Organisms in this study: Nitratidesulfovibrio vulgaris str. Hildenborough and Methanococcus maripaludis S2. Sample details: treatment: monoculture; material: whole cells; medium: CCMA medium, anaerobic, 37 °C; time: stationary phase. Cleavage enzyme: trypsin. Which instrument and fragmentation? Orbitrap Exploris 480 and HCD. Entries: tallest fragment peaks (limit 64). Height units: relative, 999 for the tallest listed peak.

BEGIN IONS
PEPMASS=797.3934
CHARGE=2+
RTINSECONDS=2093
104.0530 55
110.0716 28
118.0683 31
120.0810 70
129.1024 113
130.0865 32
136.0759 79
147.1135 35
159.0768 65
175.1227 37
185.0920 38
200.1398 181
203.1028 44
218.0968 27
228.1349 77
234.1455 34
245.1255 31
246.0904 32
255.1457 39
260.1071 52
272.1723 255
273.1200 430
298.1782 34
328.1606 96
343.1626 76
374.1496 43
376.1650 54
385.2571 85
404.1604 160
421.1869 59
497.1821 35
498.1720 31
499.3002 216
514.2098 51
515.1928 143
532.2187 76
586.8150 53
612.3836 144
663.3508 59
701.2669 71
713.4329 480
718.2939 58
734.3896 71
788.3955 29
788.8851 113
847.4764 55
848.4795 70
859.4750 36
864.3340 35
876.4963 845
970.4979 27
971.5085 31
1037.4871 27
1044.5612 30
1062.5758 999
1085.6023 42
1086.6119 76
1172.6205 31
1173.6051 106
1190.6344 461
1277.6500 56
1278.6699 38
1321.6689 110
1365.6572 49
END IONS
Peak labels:
y8 1062.5758
y7 876.4963
y6 713.4329
y9 1190.6344
b3 273.1200
y2 272.1723
y4 499.3002
int IN-CO 200.1398
b4 404.1604
y5 612.3836
b5-NH3 515.1928
p-NH3++ 788.8851
y10 1321.6689
y9-NH3 1173.6051
y3 385.2571
Imm-Y 136.0759
int IN 228.1349
b5 532.2187
b6-NH3 701.2669
b2 159.0768
b6 718.2939
Imm-M 104.0530
a4 376.1650
y9-H2O++ 586.8150
int MQ 260.1071
b5-H2O 514.2098
int NMQ 374.1496
y2-NH3 255.1457
y7-NH3 859.4750
b7-NH3 864.3340
int NM 246.0904
a3 245.1255
y9-H2O 1172.6205
y8-H2O 1044.5612
p-H2O++ 788.3955
int NM-CO 218.0968
Sequence: TGNMQWYTINLPR [45%] / TGNMQWYTLNLPR [45%]
The I/L forms fit the peaks equally well.
Neutral mass: 1592.772 Da